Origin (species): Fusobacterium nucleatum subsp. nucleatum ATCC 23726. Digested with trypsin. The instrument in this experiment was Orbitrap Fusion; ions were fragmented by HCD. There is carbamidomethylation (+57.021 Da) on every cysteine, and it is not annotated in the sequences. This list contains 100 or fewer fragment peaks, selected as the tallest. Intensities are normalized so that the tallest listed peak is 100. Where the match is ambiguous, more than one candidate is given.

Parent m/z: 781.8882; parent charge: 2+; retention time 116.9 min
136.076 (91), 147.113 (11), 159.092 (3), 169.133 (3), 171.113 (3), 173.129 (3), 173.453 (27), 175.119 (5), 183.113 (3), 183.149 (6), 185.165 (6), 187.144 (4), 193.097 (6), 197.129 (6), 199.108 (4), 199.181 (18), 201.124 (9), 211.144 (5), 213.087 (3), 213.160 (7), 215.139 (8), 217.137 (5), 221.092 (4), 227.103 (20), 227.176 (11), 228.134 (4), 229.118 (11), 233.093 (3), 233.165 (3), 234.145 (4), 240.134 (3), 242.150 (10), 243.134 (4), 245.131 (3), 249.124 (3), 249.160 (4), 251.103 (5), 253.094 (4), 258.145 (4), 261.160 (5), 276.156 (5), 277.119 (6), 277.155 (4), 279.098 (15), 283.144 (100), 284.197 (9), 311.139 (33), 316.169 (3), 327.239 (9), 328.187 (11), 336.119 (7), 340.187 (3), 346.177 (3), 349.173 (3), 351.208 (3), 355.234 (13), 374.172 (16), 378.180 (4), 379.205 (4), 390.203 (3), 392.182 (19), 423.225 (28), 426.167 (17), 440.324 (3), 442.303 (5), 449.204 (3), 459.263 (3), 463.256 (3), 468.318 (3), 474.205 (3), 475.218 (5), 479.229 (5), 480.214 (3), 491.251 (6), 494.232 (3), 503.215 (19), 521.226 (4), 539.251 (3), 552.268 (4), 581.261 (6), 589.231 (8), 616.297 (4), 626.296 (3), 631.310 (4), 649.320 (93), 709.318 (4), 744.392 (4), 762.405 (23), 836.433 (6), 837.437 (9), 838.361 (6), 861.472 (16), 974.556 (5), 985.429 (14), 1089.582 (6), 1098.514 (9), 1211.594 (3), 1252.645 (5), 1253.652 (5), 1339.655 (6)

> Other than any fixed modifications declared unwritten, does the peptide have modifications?
None.

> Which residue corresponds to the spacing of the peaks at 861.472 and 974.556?
With a residue mass of 113.084, leucine or isoleucine (L/I) matches the gap of 113.084.

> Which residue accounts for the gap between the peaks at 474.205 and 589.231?
Spacing 115.026 -> aspartate (D), residue mass 115.027.

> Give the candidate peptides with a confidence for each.
YFYDIVLPEFEK, probability 0.90

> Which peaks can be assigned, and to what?
136.08 imm Y, 147.11 y1, 183.15 internal-LP-CO, 185.17 internal-IV-CO, 199.11 internal-PE-CO, 201.12 internal-DI-CO, 211.14 internal-LP, 213.16 internal-IV, 227.10 internal-PE, 229.12 internal-DI, 249.12 internal-EF-CO, 251.10 internal-YD-CO, 258.15 y2-H2O, 276.16 y2, 277.12 internal-EF, 279.10 internal-YD, 283.14 a2, 311.14 b2, 328.19 internal-DIV, 340.19 internal-LPE, 374.17 internal-PEF, 392.18 internal-YDI, 423.23 y3, 426.17 internal-FYD, 474.21 b3, 491.25 internal-YDIV, 503.22 internal-PEFE, 539.25 internal-FYDI, 552.27 y4, 589.23 b4, 631.31 y5-H2O, 649.32 y5, 744.39 y6-H2O, 762.41 y6, 861.47 y7, 974.56 y8, 1089.58 y9, 1252.65 y10, 1253.65 y10 M+1

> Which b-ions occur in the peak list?
b2, b3 and b4.

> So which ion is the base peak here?
The signal at m/z 283.144 corresponds to a2, namely the first 2 residues (YF), charge 1+, minus CO.

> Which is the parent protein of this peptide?
Tetratricopeptide repeat protein (HMPREF0397_1312, D5RDM7), residues 304 to 315.